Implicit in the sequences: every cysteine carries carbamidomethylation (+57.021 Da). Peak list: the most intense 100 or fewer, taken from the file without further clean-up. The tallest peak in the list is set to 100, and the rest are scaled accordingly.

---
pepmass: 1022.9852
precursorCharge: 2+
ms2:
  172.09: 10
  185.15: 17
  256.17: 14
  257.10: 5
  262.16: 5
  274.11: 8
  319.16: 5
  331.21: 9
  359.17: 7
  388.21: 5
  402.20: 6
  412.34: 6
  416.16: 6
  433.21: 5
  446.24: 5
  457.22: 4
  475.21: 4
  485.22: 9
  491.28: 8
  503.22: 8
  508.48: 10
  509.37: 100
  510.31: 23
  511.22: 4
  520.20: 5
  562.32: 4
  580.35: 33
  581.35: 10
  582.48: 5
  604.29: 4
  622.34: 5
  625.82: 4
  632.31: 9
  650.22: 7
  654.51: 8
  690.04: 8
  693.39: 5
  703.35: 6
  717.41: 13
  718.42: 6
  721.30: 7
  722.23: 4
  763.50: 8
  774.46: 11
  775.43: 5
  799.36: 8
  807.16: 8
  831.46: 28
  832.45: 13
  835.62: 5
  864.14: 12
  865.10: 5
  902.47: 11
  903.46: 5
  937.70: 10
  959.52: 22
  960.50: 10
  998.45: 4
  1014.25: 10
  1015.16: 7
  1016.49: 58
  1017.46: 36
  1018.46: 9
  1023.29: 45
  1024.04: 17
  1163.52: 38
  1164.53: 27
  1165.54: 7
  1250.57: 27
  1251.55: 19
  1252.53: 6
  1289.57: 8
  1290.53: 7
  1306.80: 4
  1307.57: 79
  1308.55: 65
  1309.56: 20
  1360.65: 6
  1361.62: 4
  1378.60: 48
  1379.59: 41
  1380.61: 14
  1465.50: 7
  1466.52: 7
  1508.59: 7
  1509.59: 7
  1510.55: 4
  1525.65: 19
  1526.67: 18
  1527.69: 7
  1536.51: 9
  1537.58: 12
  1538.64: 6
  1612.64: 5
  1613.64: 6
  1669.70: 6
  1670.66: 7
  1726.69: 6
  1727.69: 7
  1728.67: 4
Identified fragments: 172.09 -> b2, 185.15 -> y1, 256.17 -> y2, 319.16 -> b3, 359.17 -> b4-NH3, 412.34 -> y4, 416.16 -> b5-NH3, 433.21 -> b5, 491.28 -> y5-H2O, 503.22 -> b6-NH3, 509.37 -> y5, 510.31 -> y5 isotope, 520.20 -> b6, 562.32 -> y6-H2O, 580.35 -> y6, 581.35 -> y6 isotope, 625.82 -> y14++, 650.22 -> b7-NH3, 654.51 -> y15++, 690.04 -> y16++, 717.41 -> y7, 718.42 -> y7 isotope, 721.30 -> b8-NH3, 722.23 -> b8-NH3 isotope, 763.50 -> y17++, 774.46 -> y8, 775.43 -> y8 isotope, 831.46 -> y9, 832.45 -> y9 isotope, 864.14 -> y20++, 902.47 -> y10, 903.46 -> y10 isotope, 937.70 -> y21++, 959.52 -> y11, 960.50 -> y11 isotope, 1014.25 -> precursor-H2O++, 1016.49 -> y12, 1017.46 -> y12 isotope, 1163.52 -> y13, 1164.53 -> y13 isotope, 1250.57 -> y14, 1251.55 -> y14 isotope, 1289.57 -> y15-H2O, 1307.57 -> y15, 1308.55 -> y15 isotope, 1360.65 -> y16-H2O, 1378.60 -> y16, 1379.59 -> y16 isotope, 1465.50 -> b17, 1466.52 -> b17 isotope, 1525.65 -> y17, 1526.67 -> y17 isotope
Sequence: GNFGGSFAGSFGGAGGHAPGVAR(+10.01) (0.99)
Formula: C83[13C]6H127N25[15N]4O27; Theoretical neutral mass: 2043.9539 Da; Precursor error: +1.0 ppm; Intensity explained: 72%; Protein's organism: Homo sapiens; Observed mass: 2043.956 Da; Order not fixed by the main ion series: G1-N2, G20-V21

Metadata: Sample: Homo sapiens. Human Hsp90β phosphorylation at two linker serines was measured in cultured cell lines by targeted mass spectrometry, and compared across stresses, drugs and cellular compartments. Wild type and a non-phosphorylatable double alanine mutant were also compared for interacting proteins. The instrument used was Orbitrap Fusion. Fragment m/z values are accurate only to about 0.5.